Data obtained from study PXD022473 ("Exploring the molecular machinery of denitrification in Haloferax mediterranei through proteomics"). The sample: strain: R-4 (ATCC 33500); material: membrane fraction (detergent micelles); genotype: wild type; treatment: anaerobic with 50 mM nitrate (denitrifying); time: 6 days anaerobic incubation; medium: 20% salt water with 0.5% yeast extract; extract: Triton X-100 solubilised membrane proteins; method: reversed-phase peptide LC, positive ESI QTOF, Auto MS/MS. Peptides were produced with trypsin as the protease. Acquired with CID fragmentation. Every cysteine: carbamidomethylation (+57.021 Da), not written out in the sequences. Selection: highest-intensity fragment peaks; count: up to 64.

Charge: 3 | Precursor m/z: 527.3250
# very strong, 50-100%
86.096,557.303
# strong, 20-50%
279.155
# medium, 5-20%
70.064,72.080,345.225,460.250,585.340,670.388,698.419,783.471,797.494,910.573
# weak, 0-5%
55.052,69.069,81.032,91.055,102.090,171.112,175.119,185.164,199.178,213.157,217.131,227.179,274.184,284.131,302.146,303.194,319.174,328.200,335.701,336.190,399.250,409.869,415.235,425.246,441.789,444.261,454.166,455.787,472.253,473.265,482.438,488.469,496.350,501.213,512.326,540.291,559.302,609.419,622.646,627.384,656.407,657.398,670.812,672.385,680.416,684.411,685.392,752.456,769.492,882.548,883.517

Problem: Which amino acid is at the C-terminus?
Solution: Arginine (R)

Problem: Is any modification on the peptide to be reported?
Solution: No modification to report.

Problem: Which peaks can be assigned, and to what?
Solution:
175.119 → y1 +R
274.184 → y2 +V
345.225 → y3 +A
460.250 → y4 +D
557.303 → y5 +P
279.155 → y5++
670.388 → y6 +I
335.701 → y6++
783.471 → y7 +I
882.548 → y8 +V
171.112 → b2 +IG
415.235 → b4 +PF
472.253 → b5 +G
585.340 → b6 +L
698.419 → b7 +L
797.494 → b8 +V
910.573 → b9 +I
328.200 → y3-NH3
680.416 → b7-H2O
444.261 → a5
769.492 → a8
627.384 → int PFGLLV
70.064 → immonium P
72.080 → immonium V
86.096 → immonium L/I

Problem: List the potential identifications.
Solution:
1) IGPFGLLVIIPDAVR	0.99

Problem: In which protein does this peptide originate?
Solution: NADH dehydrogenase (nuoH, I3R387), residues 66 to 80.